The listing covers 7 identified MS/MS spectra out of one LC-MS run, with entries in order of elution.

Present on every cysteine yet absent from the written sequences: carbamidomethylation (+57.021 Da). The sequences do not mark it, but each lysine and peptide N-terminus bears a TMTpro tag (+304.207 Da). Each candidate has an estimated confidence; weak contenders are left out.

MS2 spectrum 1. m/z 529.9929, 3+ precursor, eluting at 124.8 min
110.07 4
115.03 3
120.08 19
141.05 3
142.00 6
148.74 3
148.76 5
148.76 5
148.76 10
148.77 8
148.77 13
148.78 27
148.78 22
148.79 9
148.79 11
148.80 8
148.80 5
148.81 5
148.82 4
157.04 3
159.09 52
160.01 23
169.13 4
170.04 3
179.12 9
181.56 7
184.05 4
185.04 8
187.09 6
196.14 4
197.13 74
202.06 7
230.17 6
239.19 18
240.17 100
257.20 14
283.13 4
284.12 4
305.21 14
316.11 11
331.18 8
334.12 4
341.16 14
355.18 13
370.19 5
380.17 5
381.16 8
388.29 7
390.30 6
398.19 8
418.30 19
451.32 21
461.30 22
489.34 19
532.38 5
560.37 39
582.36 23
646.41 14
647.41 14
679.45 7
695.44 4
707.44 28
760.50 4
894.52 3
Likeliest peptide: LAAFWLMK [secure, 99%]
Annotation:
110.07 4 unassigned
115.03 3 unassigned
120.08 19 imm F
141.05 3 unassigned
142.00 6 unassigned
148.74 3 unassigned
148.76 5 unassigned
148.76 5 unassigned
148.76 10 unassigned
148.77 8 unassigned
148.77 13 unassigned
148.78 27 unassigned
148.78 22 unassigned
148.79 9 unassigned
148.79 11 unassigned
148.80 8 unassigned
148.80 5 unassigned
148.81 5 unassigned
148.82 4 unassigned
157.04 3 unassigned
159.09 52 imm W
160.01 23 unassigned
169.13 4 unassigned
170.04 3 unassigned
179.12 9 unassigned
181.56 7 unassigned
184.05 4 unassigned
185.04 8 unassigned
187.09 6 unassigned
196.14 4 unassigned
197.13 74 unassigned
202.06 7 unassigned
230.17 6 unassigned
239.19 18 unassigned
240.17 100 unassigned
257.20 14 unassigned
283.13 4 unassigned
284.12 4 unassigned
305.21 14 intact tag
316.11 11 unassigned
331.18 8 unassigned
334.12 4 unassigned
341.16 14 unassigned
355.18 13 unassigned
370.19 5 unassigned
380.17 5 unassigned
381.16 8 unassigned
388.29 7 unassigned
390.30 6 a1
398.19 8 unassigned
418.30 19 b1
451.32 21 y1
461.30 22 unassigned
489.34 19 b2
532.38 5 a3
560.37 39 b3
582.36 23 y2
646.41 14 unassigned
647.41 14 unassigned
679.45 7 a4
695.44 4 y3
707.44 28 b4
760.50 4 unassigned
894.52 3 unassigned

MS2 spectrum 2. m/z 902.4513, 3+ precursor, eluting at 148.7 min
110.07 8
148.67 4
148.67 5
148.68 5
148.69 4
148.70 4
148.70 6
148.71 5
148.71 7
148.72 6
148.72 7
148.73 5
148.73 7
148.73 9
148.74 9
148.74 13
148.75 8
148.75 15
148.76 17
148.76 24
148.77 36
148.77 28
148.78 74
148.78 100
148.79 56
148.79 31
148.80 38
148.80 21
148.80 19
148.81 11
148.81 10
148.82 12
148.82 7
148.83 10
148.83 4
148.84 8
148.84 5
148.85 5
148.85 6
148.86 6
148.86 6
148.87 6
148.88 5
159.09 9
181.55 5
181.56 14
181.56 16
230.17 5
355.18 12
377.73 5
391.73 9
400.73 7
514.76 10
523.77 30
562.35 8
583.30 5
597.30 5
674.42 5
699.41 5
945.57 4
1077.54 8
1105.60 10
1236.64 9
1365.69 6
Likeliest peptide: LGSHTMDFFEMCASLITTLAR [probable, 90%]
Annotation:
110.07 8 imm H
148.67 4 unassigned
148.67 5 unassigned
148.68 5 unassigned
148.69 4 unassigned
148.70 4 unassigned
148.70 6 unassigned
148.71 5 unassigned
148.71 7 unassigned
148.72 6 unassigned
148.72 7 unassigned
148.73 5 unassigned
148.73 7 unassigned
148.73 9 unassigned
148.74 9 unassigned
148.74 13 unassigned
148.75 8 unassigned
148.75 15 unassigned
148.76 17 unassigned
148.76 24 unassigned
148.77 36 unassigned
148.77 28 unassigned
148.78 74 unassigned
148.78 100 unassigned
148.79 56 unassigned
148.79 31 unassigned
148.80 38 unassigned
148.80 21 unassigned
148.80 19 unassigned
148.81 11 unassigned
148.81 10 unassigned
148.82 12 unassigned
148.82 7 unassigned
148.83 10 unassigned
148.83 4 unassigned
148.84 8 unassigned
148.84 5 unassigned
148.85 5 unassigned
148.85 6 unassigned
148.86 6 unassigned
148.86 6 unassigned
148.87 6 unassigned
148.88 5 unassigned
159.09 9 unassigned
181.55 5 unassigned
181.56 14 unassigned
181.56 16 unassigned
230.17 5 unassigned
355.18 12 unassigned
377.73 5 unassigned
391.73 9 b5-H2O++
400.73 7 b5++
514.76 10 b7-H2O++
523.77 30 b7++
562.35 8 b3
583.30 5 unassigned
597.30 5 b8++
674.42 5 y6
699.41 5 b4
945.57 4 y9
1077.54 8 unassigned
1105.60 10 y10
1236.64 9 y11
1365.69 6 y12

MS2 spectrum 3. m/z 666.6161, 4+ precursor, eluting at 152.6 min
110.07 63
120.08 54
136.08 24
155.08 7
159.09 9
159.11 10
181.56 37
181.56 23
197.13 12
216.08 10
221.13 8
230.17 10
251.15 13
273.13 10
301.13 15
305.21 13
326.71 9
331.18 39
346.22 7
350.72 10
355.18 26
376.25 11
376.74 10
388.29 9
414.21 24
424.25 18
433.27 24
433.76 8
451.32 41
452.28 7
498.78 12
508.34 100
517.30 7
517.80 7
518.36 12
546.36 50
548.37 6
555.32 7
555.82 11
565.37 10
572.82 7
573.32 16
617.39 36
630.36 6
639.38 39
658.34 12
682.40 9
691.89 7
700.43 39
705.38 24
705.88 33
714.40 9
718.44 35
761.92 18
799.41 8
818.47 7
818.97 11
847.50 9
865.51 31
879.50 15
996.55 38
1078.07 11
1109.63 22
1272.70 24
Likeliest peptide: AGIATFMIYHLIQTCMGK [secure, 99%]
Annotation:
110.07 63 imm H
120.08 54 imm F
136.08 24 imm Y
155.08 7 unassigned
159.09 9 unassigned
159.11 10 unassigned
181.56 37 unassigned
181.56 23 unassigned
197.13 12 unassigned
216.08 10 unassigned
221.13 8 unassigned
230.17 10 unassigned
251.15 13 internal HL
273.13 10 internal YH-CO
301.13 15 internal YH
305.21 13 intact tag
326.71 9 unassigned
331.18 39 unassigned
346.22 7 unassigned
350.72 10 unassigned
355.18 26 unassigned
376.25 11 b1
376.74 10 unassigned
388.29 9 unassigned
414.21 24 internal IYH
424.25 18 unassigned
433.27 24 b2
433.76 8 unassigned
451.32 41 y1
452.28 7 unassigned
498.78 12 unassigned
508.34 100 y2
517.30 7 unassigned
517.80 7 unassigned
518.36 12 a3
546.36 50 b3
548.37 6 unassigned
555.32 7 unassigned
555.82 11 unassigned
565.37 10 unassigned
572.82 7 unassigned
573.32 16 unassigned
617.39 36 b4
630.36 6 unassigned
639.38 39 y3
658.34 12 unassigned
682.40 9 unassigned
691.89 7 unassigned
700.43 39 b5-H2O
705.38 24 b10++
705.88 33 b10++ 13C
714.40 9 unassigned
718.44 35 b5
761.92 18 b11++
799.41 8 y4
818.47 7 b12++
818.97 11 b12++ 13C
847.50 9 b6-H2O
865.51 31 b6
879.50 15 unassigned
996.55 38 b7
1078.07 11 unassigned
1109.63 22 b8
1272.70 24 b9

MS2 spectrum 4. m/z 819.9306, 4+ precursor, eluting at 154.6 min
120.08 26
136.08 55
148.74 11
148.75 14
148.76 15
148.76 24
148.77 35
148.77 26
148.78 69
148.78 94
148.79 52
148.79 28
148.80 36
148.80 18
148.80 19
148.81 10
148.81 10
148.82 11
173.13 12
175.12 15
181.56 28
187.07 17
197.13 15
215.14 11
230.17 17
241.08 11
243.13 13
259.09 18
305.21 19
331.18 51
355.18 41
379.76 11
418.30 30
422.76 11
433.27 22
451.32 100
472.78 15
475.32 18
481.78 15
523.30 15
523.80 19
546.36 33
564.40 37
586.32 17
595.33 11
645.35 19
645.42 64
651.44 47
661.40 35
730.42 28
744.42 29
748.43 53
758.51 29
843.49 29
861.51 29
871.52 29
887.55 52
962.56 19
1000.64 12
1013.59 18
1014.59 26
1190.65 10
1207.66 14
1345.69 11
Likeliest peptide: IGWSLTTSGMLLGEEEFSYGYSLK [probable, 90%]
Annotation:
120.08 26 imm F
136.08 55 imm Y
148.74 11 unassigned
148.75 14 unassigned
148.76 15 unassigned
148.76 24 unassigned
148.77 35 unassigned
148.77 26 unassigned
148.78 69 unassigned
148.78 94 unassigned
148.79 52 unassigned
148.79 28 unassigned
148.80 36 unassigned
148.80 18 unassigned
148.80 19 unassigned
148.81 10 unassigned
148.81 10 unassigned
148.82 11 unassigned
173.13 12 unassigned
175.12 15 unassigned
181.56 28 unassigned
187.07 17 unassigned
197.13 15 unassigned
215.14 11 unassigned
230.17 17 unassigned
241.08 11 unassigned
243.13 13 unassigned
259.09 18 unassigned
305.21 19 intact tag
331.18 51 unassigned
355.18 41 unassigned
379.76 11 unassigned
418.30 30 b1
422.76 11 unassigned
433.27 22 unassigned
451.32 100 y1
472.78 15 unassigned
475.32 18 b2
481.78 15 unassigned
523.30 15 unassigned
523.80 19 unassigned
546.36 33 unassigned
564.40 37 y2
586.32 17 unassigned
595.33 11 unassigned
645.35 19 unassigned
645.42 64 unassigned
651.44 47 y3
661.40 35 b3
730.42 28 b4-H2O
744.42 29 unassigned
748.43 53 b4
758.51 29 unassigned
843.49 29 unassigned
861.51 29 b5
871.52 29 y5
887.55 52 unassigned
962.56 19 b6
1000.64 12 unassigned
1013.59 18 unassigned
1014.59 26 unassigned
1190.65 10 unassigned
1207.66 14 b9
1345.69 11 unassigned

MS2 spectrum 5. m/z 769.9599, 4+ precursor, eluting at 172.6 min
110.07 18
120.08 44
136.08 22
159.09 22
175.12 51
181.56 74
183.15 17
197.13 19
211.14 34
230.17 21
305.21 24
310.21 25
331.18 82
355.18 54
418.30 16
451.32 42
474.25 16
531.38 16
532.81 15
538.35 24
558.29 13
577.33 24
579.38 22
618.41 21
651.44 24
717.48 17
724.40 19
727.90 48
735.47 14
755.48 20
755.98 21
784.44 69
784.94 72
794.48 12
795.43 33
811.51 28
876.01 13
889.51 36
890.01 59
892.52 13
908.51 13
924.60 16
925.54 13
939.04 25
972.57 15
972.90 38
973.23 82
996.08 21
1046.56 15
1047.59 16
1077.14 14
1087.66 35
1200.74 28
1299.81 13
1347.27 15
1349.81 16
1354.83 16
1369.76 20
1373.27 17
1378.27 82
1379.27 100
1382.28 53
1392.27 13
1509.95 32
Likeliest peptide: GSQFAIRWGFIPLVIYLGFKR [secure, 99%]
Annotation:
110.07 18 unassigned
120.08 44 imm F
136.08 22 imm Y
159.09 22 imm W
175.12 51 y1
181.56 74 unassigned
183.15 17 unassigned
197.13 19 unassigned
211.14 34 unassigned
230.17 21 unassigned
305.21 24 intact tag
310.21 25 internal PLV
331.18 82 unassigned
355.18 54 unassigned
418.30 16 unassigned
451.32 42 unassigned
474.25 16 unassigned
531.38 16 unassigned
532.81 15 b7++
538.35 24 unassigned
558.29 13 unassigned
577.33 24 b3
579.38 22 unassigned
618.41 21 unassigned
651.44 24 unassigned
717.48 17 unassigned
724.40 19 b4
727.90 48 b10++
735.47 14 unassigned
755.48 20 y10++
755.98 21 y10++ 13C
784.44 69 b11++
784.94 72 b11++ 13C
794.48 12 y4-NH3
795.43 33 b5
811.51 28 y4
876.01 13 unassigned
889.51 36 b13++
890.01 59 b13++ 13C
892.52 13 unassigned
908.51 13 b6
924.60 16 y5
925.54 13 unassigned
939.04 25 b14++
972.57 15 unassigned
972.90 38 unassigned
973.23 82 unassigned
996.08 21 unassigned
1046.56 15 unassigned
1047.59 16 b7-NH3
1077.14 14 unassigned
1087.66 35 y6
1200.74 28 y7
1299.81 13 y8
1347.27 15 unassigned
1349.81 16 unassigned
1354.83 16 unassigned
1369.76 20 unassigned
1373.27 17 unassigned
1378.27 82 unassigned
1379.27 100 unassigned
1382.28 53 unassigned
1392.27 13 unassigned
1509.95 32 y10

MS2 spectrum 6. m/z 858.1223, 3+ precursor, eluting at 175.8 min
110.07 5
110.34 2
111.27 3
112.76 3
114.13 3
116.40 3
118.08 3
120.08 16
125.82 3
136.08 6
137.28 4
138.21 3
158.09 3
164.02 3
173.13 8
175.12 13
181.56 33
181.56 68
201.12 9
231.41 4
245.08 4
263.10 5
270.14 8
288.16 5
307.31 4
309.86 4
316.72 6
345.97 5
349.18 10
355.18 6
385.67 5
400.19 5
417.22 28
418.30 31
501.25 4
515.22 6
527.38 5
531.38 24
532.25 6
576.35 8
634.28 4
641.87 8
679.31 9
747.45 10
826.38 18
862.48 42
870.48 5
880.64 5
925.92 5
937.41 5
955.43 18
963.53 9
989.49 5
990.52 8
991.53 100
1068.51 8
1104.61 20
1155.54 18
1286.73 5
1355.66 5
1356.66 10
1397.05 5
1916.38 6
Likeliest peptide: IITDDEIISLSIEFFDQNR [secure, 99%]
Annotation:
110.07 5 unassigned
110.34 2 unassigned
111.27 3 unassigned
112.76 3 unassigned
114.13 3 unassigned
116.40 3 unassigned
118.08 3 unassigned
120.08 16 imm F
125.82 3 unassigned
136.08 6 unassigned
137.28 4 unassigned
138.21 3 unassigned
158.09 3 y1-NH3
164.02 3 unassigned
173.13 8 internal IS-CO
175.12 13 y1
181.56 33 unassigned
181.56 68 unassigned
201.12 9 internal IS
231.41 4 unassigned
245.08 4 internal DE
263.10 5 internal FD
270.14 8 internal SLS-H2O
288.16 5 internal SLS
307.31 4 unassigned
309.86 4 unassigned
316.72 6 unassigned
345.97 5 unassigned
349.18 10 unassigned
355.18 6 unassigned
385.67 5 unassigned
400.19 5 y3-NH3
417.22 28 y3
418.30 31 b1
501.25 4 unassigned
515.22 6 y4-NH3
527.38 5 unassigned
531.38 24 b2
532.25 6 y4
576.35 8 unassigned
634.28 4 unassigned
641.87 8 unassigned
679.31 9 y5
747.45 10 b4
826.38 18 y6
862.48 42 b5
870.48 5 unassigned
880.64 5 unassigned
925.92 5 unassigned
937.41 5 y7-H2O
955.43 18 y7
963.53 9 a6
989.49 5 unassigned
990.52 8 unassigned
991.53 100 b6
1068.51 8 y8
1104.61 20 b7
1155.54 18 y9
1286.73 5 b9-H2O
1355.66 5 y11
1356.66 10 unassigned
1397.05 5 unassigned
1916.38 6 unassigned

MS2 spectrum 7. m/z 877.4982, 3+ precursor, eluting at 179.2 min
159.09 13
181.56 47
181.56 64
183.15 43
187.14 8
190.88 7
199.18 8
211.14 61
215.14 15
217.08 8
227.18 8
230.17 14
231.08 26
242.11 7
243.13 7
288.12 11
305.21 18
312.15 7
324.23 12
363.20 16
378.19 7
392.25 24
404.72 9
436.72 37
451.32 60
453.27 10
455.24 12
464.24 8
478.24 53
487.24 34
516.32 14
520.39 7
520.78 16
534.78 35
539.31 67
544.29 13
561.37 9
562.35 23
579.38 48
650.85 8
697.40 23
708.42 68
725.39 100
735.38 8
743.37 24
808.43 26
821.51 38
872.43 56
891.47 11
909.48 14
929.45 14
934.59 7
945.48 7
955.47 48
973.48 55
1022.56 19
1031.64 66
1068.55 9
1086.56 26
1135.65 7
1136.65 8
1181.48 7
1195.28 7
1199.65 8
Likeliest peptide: SFWM[+15.9949]TLLTDALPLLEQK [secure, 99%]
Annotation:
159.09 13 imm W
181.56 47 unassigned
181.56 64 unassigned
183.15 43 internal LP-CO
187.14 8 internal TL-CO
190.88 7 unassigned
199.18 8 internal LL-CO
211.14 61 internal LP
215.14 15 internal TL
217.08 8 internal TD
227.18 8 internal LL
230.17 14 unassigned
231.08 26 unassigned
242.11 7 unassigned
243.13 7 internal LE
288.12 11 internal TDA
305.21 18 intact tag
312.15 7 unassigned
324.23 12 internal LPL
363.20 16 unassigned
378.19 7 unassigned
392.25 24 b1
404.72 9 unassigned
436.72 37 unassigned
451.32 60 y1
453.27 10 internal PLLE
455.24 12 unassigned
464.24 8 unassigned
478.24 53 unassigned
487.24 34 unassigned
516.32 14 y6++
520.39 7 unassigned
520.78 16 unassigned
534.78 35 unassigned
539.31 67 b2
544.29 13 unassigned
561.37 9 y2-H2O
562.35 23 y2-NH3
579.38 48 y2
650.85 8 unassigned
697.40 23 a3
708.42 68 y3
725.39 100 b3
735.38 8 unassigned
743.37 24 unassigned
808.43 26 b4-CH4SO
821.51 38 y4
872.43 56 b4
891.47 11 unassigned
909.48 14 b5-CH4SO
929.45 14 unassigned
934.59 7 y5
945.48 7 a5
955.47 48 b5-H2O
973.48 55 b5
1022.56 19 b6-CH4SO
1031.64 66 y6
1068.55 9 b6-H2O
1086.56 26 b6
1135.65 7 b7-CH4SO
1136.65 8 b7-CH4SO 13C
1181.48 7 unassigned
1195.28 7 unassigned
1199.65 8 b7

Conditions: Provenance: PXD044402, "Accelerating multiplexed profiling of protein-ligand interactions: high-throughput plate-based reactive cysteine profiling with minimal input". The material is from Homo sapiens. HEK293T lysate (10–20 µg) treated with compounds (50 µM, 1 h), DBIA probe labelling, SP3 one-pot digestion (Lys-C/trypsin), TMT 18-plex labelling, streptavidin enrichment of probe-labelled cysteine peptides, fractionation, Orbitrap Eclipse LC-MS/MS. The sample: strain: HEK293T; material: cell lysate; extract: DBIA-labelled cysteine peptides, streptavidin enrichment. The protease here was trypsin. Note that the data were acquired on Orbitrap Eclipse with HCD fragmentation.